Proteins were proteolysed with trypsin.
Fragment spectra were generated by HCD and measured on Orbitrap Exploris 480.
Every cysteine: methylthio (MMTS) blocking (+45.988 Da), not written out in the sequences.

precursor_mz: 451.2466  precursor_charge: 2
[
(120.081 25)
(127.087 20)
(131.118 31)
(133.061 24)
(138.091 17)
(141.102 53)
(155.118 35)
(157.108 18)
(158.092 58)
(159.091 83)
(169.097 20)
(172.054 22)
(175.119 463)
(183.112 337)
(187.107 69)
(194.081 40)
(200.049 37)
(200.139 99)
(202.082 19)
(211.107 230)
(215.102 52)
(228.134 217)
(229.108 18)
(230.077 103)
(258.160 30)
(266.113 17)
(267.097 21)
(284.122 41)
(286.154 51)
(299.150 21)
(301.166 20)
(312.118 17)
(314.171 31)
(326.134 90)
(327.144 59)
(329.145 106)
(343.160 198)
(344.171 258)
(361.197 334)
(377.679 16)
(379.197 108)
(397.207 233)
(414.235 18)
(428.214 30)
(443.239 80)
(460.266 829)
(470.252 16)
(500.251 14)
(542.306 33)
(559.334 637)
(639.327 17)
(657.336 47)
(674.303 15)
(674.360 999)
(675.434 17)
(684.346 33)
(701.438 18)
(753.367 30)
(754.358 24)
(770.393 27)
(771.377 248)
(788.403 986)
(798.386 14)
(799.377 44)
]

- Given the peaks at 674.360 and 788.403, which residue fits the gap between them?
  A gap of 114.043 fits asparagine (N), residue mass 114.043.

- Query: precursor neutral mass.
  Applying (m/z − 1.00728) × 2 yields 900.479 Da.

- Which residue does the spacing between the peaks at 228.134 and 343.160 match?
  The gap equals 115.026 and corresponds to aspartate (D), which has a residue mass of 115.027.

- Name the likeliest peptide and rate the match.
  LNDVVWR
Posterior probability: 99%
Runners-up: none found

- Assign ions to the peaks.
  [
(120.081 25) unknown
(127.087 20) unknown
(131.118 31) unknown
(133.061 24) unknown
(138.091 17) unknown
(141.102 53) unknown
(155.118 35) unknown
(157.108 18) y1-H2O
(158.092 58) y1-NH3
(159.091 83) imm W
(169.097 20) unknown
(172.054 22) unknown
(175.119 463) y1
(183.112 337) unknown
(187.107 69) int DV-CO
(194.081 40) unknown
(200.049 37) unknown
(200.139 99) a2
(202.082 19) int ND-CO
(211.107 230) b2-NH3
(215.102 52) int DV
(228.134 217) b2
(229.108 18) unknown
(230.077 103) int ND
(258.160 30) int VW-CO
(266.113 17) unknown
(267.097 21) unknown
(284.122 41) unknown
(286.154 51) int VW
(299.150 21) unknown
(301.166 20) unknown
(312.118 17) unknown
(314.171 31) int DVV
(326.134 90) b3-NH3
(327.144 59) unknown
(329.145 106) int NDV
(343.160 198) b3
(344.171 258) y2-NH3
(361.197 334) y2
(377.679 16) unknown
(379.197 108) unknown
(397.207 233) unknown
(414.235 18) unknown
(428.214 30) int NDVV
(443.239 80) y3-NH3
(460.266 829) y3
(470.252 16) unknown
(500.251 14) int DVVW
(542.306 33) y4-NH3
(559.334 637) y4
(639.327 17) unknown
(657.336 47) y5-NH3
(674.303 15) unknown
(674.360 999) y5
(675.434 17) unknown
(684.346 33) unknown
(701.438 18) unknown
(753.367 30) unknown
(754.358 24) unknown
(770.393 27) y6-H2O
(771.377 248) y6-NH3
(788.403 986) y6
(798.386 14) unknown
(799.377 44) unknown
]

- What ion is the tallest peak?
  What appears at m/z 674.360 is y5, namely the last 5 residues (DVVWR), charge 1+.

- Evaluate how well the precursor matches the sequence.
  The mass error is -3.4 ppm, as the calculated m/z is 451.2482.